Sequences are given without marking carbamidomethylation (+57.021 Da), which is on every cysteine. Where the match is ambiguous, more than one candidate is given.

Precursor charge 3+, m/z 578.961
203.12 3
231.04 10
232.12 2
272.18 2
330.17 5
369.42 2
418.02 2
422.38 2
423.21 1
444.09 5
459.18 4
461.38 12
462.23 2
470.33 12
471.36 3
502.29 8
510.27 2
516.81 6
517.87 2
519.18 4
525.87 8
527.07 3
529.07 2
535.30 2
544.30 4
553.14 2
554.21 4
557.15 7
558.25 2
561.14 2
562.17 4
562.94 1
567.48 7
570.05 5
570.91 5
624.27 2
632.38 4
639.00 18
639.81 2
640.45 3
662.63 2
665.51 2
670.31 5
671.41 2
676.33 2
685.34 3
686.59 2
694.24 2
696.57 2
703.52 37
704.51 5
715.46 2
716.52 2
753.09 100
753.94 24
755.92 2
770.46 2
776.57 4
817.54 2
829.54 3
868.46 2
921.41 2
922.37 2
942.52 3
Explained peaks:
753.09  y12++
703.52  y11++
639.00  y10++
461.38  y7++
231.04  b2
525.87  y8++
330.17  b3
554.21  b5-H2O
459.18  b4
203.12  a2
685.34  b6
921.41  y7
Peptide matches:
* TEVEILEPSHYVYR (prob. 99%)
Modifications: none; Calculated mass: 1733.8625 Da; Bond coverage: 5 of 13; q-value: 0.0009; Stretches of unproven order: T1-E2, P8-R14

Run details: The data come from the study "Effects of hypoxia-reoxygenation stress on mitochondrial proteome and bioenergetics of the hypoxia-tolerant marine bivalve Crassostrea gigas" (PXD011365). The biological material was derived from Magallana gigas. Sample conditions: material: gill mitochondria; extract: phosphoprotein-enriched mitochondrial proteins. Peptides were generated by digestion with trypsin. MS2 resolution: low (0.5 m/z tolerance).